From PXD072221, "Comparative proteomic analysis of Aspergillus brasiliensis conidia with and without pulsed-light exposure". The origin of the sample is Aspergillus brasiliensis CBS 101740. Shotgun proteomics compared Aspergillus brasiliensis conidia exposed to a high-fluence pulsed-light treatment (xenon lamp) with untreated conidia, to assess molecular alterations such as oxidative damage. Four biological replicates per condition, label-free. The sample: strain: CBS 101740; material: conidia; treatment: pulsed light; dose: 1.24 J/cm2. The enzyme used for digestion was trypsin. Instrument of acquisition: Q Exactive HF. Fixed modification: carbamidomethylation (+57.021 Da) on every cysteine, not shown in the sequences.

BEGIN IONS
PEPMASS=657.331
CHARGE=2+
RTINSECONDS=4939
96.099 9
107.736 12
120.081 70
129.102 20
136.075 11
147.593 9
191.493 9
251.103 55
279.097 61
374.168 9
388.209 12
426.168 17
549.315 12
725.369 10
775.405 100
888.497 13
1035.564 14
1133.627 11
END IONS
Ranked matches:
1) DYFLPEFLNR | highly likely, 90%
Molecular formula: C63H88N14O17
Calculated mass: 1312.6452 Da
Cleavages seen: 4 of 9
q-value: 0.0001
Protein match: Clp R domain-containing protein (ASPBRDRAFT_442369, A0A1L9URA5)
Location: 782-791
Species: Aspergillus brasiliensis
Precursor neutral mass: 1312.647 Da
Residues whose order the peaks leave open: D1-Y2, P5-E6, F7-R10
Peak assignments: [(120.08, "F immonium"), (136.08, "Y immonium"), (251.10, "a2"), (279.10, "b2"), (388.21, "y6^2"), (426.17, "b3"), (549.32, "y4"), (775.41, "y6"), (888.50, "y7"), (1035.56, "y8")]